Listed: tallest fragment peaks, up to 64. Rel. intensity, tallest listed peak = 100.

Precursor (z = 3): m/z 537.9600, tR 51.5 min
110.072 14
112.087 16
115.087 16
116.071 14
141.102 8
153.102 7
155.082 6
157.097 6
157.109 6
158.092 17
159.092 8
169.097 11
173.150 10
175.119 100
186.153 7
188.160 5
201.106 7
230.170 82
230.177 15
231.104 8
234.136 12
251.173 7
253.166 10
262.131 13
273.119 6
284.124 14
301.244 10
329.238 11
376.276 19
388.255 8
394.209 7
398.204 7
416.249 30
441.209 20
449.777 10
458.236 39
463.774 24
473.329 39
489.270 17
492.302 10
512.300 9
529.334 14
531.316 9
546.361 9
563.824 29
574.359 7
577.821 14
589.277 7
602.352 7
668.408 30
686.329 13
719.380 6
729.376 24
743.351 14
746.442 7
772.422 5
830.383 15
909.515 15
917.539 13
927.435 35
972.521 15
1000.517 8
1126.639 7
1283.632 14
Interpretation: [TMT6plex]-WLRPSGPMPADR
Match confidence: secure, 99%
Theoretical neutral mass: 1610.8554 Da
Precursor error: +1.7 ppm
Share of listed intensity explained: 57%
Cleavages seen: 9 of 11
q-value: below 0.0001
Organism: Homo sapiens
Fragment assignments: 112.087 Imm-R-17 | 141.102 internal PA-28 | 155.082 internal GP | 157.109 y1-18 | 158.092 y1-17 | 159.092 Imm-W | 169.097 internal PA | 175.119 y1 | 230.170 whole tag | 273.119 y2-17 | 284.124 internal PAD | 388.255 a1 | 416.249 b1 | 441.209 y4-17 | 458.236 y4 | 463.774 b6^2 | 512.300 b7^2 | 529.334 b2 | 577.821 b8^2 | 589.277 y5 | 668.408 b3-17 | 686.329 y6 | 719.380 b11^2 | 743.351 y7 | 830.383 y8 | 909.515 b6-17 | 927.435 y9

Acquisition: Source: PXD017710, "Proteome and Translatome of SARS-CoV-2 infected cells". Material from Homo sapiens was analysed. The sample: run type: fraction series; material: cells; fraction: 7. Proteolytic enzyme: trypsin. The fragmentation method was HCD, and the measurements were made on Q Exactive HF.